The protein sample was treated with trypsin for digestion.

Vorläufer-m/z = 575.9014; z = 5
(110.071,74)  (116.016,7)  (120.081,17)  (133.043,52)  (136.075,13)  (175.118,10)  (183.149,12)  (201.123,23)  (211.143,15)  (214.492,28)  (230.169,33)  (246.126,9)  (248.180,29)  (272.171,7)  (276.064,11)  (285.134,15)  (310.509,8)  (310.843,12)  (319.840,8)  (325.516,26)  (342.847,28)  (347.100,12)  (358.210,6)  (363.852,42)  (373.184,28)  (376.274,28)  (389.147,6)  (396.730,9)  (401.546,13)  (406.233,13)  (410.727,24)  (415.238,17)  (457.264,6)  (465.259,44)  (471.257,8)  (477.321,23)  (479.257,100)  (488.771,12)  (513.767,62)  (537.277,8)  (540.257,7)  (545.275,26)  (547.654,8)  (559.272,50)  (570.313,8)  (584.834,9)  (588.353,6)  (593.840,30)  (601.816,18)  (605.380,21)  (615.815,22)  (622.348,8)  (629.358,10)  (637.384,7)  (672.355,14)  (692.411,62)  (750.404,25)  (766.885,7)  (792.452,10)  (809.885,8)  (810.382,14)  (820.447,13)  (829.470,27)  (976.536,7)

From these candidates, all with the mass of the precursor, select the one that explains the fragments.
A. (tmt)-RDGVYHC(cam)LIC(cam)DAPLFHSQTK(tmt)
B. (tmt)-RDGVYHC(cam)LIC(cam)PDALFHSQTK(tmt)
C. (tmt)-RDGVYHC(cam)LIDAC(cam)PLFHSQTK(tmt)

Pick A, (tmt)-RDGVYHC(cam)LIC(cam)DAPLFHSQTK(tmt).

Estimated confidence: 0.99
Peak identities: 376.274 (y1) | 477.321 (y2) | 605.380 (y3) | 692.411 (y4) | 829.470 (y5) | 415.238 (y5 2+) | 976.536 (y6) | 488.771 (y6 2+) | 593.840 (y8 2+) | 629.358 (y9 2+) | 766.885 (y11 2+) | 820.447 (b5) | 410.727 (b5 2+) | 479.257 (b6 2+) | 319.840 (b6 3+) | 559.272 (b7 2+) | 373.184 (b7 3+) | 615.815 (b8 2+) | 672.355 (b9 2+) | 809.885 (b11 2+) | 540.257 (b11 3+) | 588.353 (y3-NH3) | 406.233 (y5-H2O 2+) | 584.834 (y8-H2O 2+) | 792.452 (a5) | 183.149 (internal PL-CO) | 211.143 (internal PL) | 276.064 (internal C(cam)D) | 285.134 (internal FH) | 347.100 (internal C(cam)DA) | 358.210 (internal PLF) | 389.147 (internal IC(cam)D) | 110.071 (Imm-H) | 120.081 (Imm-F) | 133.043 (Imm-C(cam)) | 136.075 (Imm-Y) | 230.169 (cleaved tag) | 810.382 (b11 2+ iso1)